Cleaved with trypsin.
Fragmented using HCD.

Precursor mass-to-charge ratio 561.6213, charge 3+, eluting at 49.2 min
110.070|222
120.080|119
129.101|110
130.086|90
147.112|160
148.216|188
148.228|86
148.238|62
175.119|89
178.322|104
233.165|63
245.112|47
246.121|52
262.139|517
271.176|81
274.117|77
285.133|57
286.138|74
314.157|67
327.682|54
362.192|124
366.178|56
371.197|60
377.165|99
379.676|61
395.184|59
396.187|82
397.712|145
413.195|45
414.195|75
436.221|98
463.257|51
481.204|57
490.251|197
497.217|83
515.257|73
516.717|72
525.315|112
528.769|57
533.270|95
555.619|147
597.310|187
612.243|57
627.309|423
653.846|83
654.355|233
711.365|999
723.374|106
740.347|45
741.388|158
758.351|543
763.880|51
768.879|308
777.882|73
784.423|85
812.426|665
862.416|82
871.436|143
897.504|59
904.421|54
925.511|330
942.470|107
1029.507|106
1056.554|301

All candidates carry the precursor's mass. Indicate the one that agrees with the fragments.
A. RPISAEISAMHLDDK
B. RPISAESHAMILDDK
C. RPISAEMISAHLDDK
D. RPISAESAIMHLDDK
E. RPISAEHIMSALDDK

Which one? D, RPISAESAIMHLDDK. How many b and y ions does each candidate match? 22 for A, 17 for B, 18 for C, 28 for D and 14 for E.

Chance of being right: 99%
Fragment matches: 711.365 [b13^2+]; 812.426 [b8]; 758.351 [y6]; 262.139 [y2]; 627.309 [y5]; 925.511 [b9]; 768.879 [b14^2+]; 1056.554 [b10]; 654.355 [b6]; 110.070 [H immonium]; 490.251 [y4]; 597.310 [b11^2+]; 147.112 [y1]; 741.388 [b7]; 555.619 [precursor-18^3+]; 397.712 [b8-18^2+]; 871.436 [y7]; 362.192 [b7-18^2+]; 525.315 [b5]; 129.101 [y1-18]; 942.470 [y8]; 1029.507 [y9]; 723.374 [b7-18]; 377.165 [y3]; 436.221 [y7^2+]; 130.086 [y1-17]; 175.119 [b3-18^2+]; 653.846 [b12^2+]; 497.217 [internal MHLD]; 515.257 [y9^2+]; 314.157 [y5^2+]; 379.676 [y6^2+]; 371.197 [b7^2+]; 481.204 [internal HLDD]; 528.769 [b10^2+]; 366.178 [internal HLD]; 327.682 [b6^2+]; 763.880 [y14^2+]; 463.257 [b9^2+]; 245.112 [y2-17]; 740.347 [y6-18]